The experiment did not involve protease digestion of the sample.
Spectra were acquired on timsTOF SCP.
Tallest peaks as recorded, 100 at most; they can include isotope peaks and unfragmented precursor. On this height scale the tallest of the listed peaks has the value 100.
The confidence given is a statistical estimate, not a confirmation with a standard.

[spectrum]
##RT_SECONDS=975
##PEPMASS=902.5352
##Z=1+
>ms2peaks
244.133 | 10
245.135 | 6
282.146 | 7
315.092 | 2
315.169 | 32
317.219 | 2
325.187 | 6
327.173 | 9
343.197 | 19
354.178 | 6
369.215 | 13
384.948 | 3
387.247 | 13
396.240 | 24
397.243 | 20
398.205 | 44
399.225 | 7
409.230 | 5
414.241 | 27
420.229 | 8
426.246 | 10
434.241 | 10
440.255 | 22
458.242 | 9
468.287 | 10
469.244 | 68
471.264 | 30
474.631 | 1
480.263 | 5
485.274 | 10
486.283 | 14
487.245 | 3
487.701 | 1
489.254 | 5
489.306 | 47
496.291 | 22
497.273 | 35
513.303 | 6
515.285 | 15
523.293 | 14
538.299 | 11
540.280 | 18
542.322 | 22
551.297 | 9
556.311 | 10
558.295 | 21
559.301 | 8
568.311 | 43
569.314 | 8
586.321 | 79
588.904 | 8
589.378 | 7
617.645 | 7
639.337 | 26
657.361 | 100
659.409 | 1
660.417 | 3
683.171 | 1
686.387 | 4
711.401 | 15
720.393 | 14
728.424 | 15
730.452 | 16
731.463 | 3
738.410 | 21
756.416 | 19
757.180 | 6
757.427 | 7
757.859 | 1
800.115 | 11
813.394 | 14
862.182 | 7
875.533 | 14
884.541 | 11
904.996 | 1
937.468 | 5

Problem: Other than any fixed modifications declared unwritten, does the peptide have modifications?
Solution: Negative.

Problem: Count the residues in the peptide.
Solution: It has 10 residues.

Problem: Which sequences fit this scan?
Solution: ATAAVTAAVK
Estimated confidence: 99%

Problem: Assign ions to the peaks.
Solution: y3 317.219, y5 489.306, y7 659.409, y8 730.452, b3 244.133, b4 315.169, b5 414.241, b6 515.285, b7 586.321, b8 657.361, b9 756.416, b6-H2O 497.273, b7-H2O 568.311, b8-H2O 639.337, b9-H2O 738.410, a9 728.424, precursor-H2O 884.541, int(TAAV) 343.197, b7-H2O iso1 569.314, y8 iso1 731.463, b9 iso1 757.427

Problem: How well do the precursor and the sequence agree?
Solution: Calculation gives m/z 902.5306, hence an error of +5.1 ppm.

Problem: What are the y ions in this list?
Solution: y3, y5, y7 and y8.

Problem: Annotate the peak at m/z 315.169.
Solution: Ion b4 is the peak at m/z 315.169: the first 4 residues (ATAA), charge 1+.